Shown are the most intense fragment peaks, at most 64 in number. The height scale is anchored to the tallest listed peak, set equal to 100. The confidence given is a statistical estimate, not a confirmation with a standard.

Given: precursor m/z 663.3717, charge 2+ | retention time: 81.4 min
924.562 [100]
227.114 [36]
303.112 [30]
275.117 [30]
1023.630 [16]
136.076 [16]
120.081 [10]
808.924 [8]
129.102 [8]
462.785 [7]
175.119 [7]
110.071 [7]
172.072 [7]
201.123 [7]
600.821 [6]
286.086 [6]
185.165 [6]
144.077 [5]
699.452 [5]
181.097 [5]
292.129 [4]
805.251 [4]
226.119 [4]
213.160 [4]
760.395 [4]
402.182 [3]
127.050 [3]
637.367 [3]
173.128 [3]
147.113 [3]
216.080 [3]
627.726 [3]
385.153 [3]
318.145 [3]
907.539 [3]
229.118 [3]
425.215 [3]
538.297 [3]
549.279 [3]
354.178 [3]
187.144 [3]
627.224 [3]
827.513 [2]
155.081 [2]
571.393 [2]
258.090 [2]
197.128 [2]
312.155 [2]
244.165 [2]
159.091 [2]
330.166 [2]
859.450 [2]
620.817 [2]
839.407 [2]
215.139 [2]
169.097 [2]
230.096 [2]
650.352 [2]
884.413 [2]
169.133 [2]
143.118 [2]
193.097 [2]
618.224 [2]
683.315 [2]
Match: [Carbamidomethyl]-NMVPQQALVIR
Estimated confidence: 80%
Runners-up: NM[Carbamidomethyl]VPQQALVIR (confidence 5%)
Localization is not certain.
Observed mass: 1324.729 Da
Annotation for the leading candidate: {"y8": 924.56, "b2": 303.11, "a2": 275.12, "y9": 1023.63, "y8++": 462.79, "y1": 175.12, "b1": 172.07, "b2-NH3": 286.09, "int LV-CO": 185.17, "a1": 144.08, "y6": 699.45, "int PQ": 226.12, "int LV": 213.16, "b3": 402.18, "int PQQALV": 637.37, "b3-NH3": 385.15, "y8-NH3": 907.54, "int PQQA": 425.22, "int PQQAL": 538.30, "int PQQ": 354.18, "y7": 827.51, "y5": 571.39, "int VP": 197.13, "int VP-CO": 169.13}

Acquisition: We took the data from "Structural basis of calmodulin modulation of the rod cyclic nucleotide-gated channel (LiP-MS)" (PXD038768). Source organism: Bos taurus. Experimental condition: material: rod outer segment membranes. Digestion: trypsin. Peptides were fragmented with HCD and the spectra were recorded on Orbitrap Exploris 480.